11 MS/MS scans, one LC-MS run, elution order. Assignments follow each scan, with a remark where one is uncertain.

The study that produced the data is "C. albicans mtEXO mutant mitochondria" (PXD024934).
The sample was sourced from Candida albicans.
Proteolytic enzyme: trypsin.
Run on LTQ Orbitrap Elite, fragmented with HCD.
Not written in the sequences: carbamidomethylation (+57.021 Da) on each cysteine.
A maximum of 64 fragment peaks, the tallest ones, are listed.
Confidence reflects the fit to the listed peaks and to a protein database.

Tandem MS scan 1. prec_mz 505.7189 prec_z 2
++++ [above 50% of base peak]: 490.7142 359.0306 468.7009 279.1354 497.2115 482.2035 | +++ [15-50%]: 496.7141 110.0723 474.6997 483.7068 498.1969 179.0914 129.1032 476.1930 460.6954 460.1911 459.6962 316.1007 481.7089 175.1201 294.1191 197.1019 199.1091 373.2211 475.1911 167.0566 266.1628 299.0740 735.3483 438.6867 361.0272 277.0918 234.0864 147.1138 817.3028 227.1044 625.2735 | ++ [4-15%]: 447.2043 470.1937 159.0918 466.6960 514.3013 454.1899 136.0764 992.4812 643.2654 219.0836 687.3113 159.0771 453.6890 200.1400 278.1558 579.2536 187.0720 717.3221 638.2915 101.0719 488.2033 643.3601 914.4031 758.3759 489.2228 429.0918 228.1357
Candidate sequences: none found

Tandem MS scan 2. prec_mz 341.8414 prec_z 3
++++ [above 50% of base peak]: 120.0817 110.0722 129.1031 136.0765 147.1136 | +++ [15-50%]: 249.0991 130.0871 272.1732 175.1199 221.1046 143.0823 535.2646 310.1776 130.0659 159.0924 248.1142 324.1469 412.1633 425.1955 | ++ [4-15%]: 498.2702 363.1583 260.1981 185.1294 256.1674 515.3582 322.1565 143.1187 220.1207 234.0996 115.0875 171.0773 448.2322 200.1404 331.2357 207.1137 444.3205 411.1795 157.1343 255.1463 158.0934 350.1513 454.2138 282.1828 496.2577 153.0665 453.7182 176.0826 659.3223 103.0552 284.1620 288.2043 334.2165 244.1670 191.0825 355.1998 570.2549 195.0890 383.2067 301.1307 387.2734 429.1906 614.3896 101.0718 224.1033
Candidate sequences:
- VQHYWYK - leaning, 75%
- none of these - doubtful, 25%
Assignments: 110.07 -> imm. H, 129.10 -> y1-H2O, 136.08 -> imm. Y, 147.11 -> y1, 130.09 -> y1-NH3, 310.18 -> y2, 159.09 -> imm. W, 200.14 -> a2, 454.21 -> y6-NH3²⁺, 496.26 -> y3, 659.32 -> y4, 429.19 -> QHY internal, 101.07 -> imm. Q

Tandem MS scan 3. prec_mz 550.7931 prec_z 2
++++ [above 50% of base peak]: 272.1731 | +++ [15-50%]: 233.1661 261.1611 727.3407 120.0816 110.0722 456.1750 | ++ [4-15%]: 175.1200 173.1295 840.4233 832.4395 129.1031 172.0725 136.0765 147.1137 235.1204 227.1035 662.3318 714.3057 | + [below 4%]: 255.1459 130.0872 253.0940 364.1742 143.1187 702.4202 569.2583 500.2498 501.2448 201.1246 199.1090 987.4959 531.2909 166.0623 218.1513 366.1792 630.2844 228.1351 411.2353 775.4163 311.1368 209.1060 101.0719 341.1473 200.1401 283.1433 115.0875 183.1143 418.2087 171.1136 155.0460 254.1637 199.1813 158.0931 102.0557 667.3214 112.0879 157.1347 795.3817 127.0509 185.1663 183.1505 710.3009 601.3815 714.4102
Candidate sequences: unassigned

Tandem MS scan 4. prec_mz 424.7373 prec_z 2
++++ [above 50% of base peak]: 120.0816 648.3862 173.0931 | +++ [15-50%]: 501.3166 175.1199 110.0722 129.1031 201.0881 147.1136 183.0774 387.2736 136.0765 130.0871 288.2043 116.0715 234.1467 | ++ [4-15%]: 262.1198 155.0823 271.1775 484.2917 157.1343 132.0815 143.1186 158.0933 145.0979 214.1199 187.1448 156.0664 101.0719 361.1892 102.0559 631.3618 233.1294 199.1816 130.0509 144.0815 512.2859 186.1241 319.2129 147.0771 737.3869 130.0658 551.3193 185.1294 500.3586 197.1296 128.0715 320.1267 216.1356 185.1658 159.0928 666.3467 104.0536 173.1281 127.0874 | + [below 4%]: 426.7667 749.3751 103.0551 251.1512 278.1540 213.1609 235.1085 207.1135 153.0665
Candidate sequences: unidentified

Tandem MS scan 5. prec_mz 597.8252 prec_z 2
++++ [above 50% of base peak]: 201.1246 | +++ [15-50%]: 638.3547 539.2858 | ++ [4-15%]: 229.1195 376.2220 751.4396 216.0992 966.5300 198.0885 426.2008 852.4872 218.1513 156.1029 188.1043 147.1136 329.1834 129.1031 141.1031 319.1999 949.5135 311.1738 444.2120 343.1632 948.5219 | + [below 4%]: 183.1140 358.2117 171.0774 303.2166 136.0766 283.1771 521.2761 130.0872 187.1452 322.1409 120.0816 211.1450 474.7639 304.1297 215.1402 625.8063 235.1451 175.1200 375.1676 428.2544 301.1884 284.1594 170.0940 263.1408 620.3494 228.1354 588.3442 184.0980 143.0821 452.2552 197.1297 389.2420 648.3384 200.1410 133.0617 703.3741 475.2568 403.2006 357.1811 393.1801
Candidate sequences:
- DINTFAMRVK - doubtful, 30%
- none of these - leaning, 70%
Assignments: 201.12 -> a2, 229.12 -> b2, 376.22 -> y6²⁺, 751.44 -> y6, 216.10 -> NT internal, 966.53 -> y8, 198.09 -> NT-H2O internal, 426.20 -> b4-H2O, 852.49 -> y7, 188.10 -> NT-CO internal, 147.11 -> y1, 329.18 -> INT internal, 129.10 -> y1-H2O, 949.51 -> y8-NH3, 311.17 -> INT-H2O internal, 444.21 -> b4, 343.16 -> b3, 948.52 -> y8-H2O, 130.09 -> y1-NH3, 120.08 -> imm. F, 474.76 -> y8-H2O²⁺, 228.14 -> IN internal, 200.14 -> IN-CO internal, 475.26 -> y8-NH3²⁺

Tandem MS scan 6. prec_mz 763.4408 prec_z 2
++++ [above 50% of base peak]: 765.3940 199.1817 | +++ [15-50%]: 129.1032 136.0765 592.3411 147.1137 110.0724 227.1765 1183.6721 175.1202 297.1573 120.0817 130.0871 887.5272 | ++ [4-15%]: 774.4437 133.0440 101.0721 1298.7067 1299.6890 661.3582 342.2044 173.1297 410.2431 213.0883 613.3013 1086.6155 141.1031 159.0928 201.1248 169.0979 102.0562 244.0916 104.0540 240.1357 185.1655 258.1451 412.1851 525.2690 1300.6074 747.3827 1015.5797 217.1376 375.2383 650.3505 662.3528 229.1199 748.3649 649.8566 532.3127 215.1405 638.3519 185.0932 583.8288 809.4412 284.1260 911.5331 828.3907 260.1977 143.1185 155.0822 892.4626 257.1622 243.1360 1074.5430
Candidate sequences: unassigned

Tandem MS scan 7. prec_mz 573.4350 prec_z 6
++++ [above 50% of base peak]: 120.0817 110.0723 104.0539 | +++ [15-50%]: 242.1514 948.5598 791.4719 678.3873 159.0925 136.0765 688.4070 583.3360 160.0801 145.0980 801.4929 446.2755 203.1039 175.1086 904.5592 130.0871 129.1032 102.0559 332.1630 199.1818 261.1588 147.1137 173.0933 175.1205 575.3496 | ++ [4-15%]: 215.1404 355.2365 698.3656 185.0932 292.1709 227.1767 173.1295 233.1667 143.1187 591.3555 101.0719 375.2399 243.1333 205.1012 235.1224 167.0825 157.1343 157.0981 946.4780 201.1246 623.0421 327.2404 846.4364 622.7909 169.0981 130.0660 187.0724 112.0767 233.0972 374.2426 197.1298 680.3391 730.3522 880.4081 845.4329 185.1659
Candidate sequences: unassigned

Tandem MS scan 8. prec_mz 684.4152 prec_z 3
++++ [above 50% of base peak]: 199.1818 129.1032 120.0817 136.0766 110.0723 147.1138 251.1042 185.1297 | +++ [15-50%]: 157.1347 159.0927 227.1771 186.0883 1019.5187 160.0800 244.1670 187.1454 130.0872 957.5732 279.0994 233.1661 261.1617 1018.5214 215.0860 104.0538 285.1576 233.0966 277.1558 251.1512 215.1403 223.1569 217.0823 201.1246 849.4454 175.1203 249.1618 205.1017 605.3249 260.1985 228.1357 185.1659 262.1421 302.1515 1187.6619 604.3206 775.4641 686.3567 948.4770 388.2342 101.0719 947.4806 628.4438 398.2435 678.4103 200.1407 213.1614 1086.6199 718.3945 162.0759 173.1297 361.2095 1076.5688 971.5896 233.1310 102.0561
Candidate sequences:
- LIGQVILDKNPSVLTVVDK - tentative, 60%
- none of these - tentative, 40%
Assignments: 199.18 -> a2, 129.10 -> y1-H2O, 147.11 -> y1, 227.18 -> b2, 130.09 -> y1-NH3, 957.57 -> y9, 262.14 -> y2, 101.07 -> imm. Q, 678.41 -> parent-H2O³⁺, 361.21 -> y3

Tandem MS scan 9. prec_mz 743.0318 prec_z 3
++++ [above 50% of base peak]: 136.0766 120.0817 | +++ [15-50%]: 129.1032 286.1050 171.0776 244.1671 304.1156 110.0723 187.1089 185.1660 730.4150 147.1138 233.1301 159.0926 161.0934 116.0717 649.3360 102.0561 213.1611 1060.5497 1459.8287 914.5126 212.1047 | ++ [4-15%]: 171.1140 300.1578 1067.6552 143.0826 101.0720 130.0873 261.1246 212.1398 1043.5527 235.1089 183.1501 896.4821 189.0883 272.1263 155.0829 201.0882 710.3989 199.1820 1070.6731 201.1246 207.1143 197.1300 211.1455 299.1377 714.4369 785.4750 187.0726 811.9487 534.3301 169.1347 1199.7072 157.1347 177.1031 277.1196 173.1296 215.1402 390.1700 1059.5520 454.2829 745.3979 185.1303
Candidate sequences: no confident match

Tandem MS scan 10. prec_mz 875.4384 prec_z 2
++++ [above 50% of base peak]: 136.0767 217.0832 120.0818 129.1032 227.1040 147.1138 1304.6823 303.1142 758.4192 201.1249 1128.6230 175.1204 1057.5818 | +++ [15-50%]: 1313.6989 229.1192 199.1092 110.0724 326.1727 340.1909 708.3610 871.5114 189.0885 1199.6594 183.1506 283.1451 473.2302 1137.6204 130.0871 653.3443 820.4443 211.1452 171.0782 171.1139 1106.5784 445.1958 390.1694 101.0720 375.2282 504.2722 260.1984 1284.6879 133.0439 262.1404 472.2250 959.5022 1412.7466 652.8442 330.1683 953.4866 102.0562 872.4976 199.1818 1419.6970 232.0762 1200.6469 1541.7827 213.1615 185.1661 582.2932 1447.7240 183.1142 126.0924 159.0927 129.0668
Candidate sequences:
- TDIDPTFNDLIELDK at M+1 - fairly confident, 90%
Assignments: 217.08 -> b2, 120.08 -> imm. F, 129.10 -> y1-H2O, 147.11 -> y1, 1304.68 -> y11, 326.17 -> IDP internal, 189.09 -> a2, 130.09 -> y1-NH3, 653.34 -> y11²⁺+i, 1106.58 -> y9, 445.20 -> b4, 375.23 -> y3, 504.27 -> y4, 262.14 -> y2, 959.50 -> y8, 652.84 -> y11²⁺, 330.17 -> b3, 102.06 -> imm. E, 1419.70 -> y12

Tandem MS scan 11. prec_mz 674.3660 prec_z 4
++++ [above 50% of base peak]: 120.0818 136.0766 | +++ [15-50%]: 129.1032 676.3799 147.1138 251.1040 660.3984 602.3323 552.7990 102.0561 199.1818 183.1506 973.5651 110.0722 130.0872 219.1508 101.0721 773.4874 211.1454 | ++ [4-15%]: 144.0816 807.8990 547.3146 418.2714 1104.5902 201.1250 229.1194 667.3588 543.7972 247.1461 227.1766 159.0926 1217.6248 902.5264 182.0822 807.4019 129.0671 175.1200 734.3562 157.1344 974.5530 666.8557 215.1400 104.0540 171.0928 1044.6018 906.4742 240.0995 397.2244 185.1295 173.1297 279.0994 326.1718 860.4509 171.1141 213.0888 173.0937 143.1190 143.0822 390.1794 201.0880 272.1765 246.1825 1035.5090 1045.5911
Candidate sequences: not identified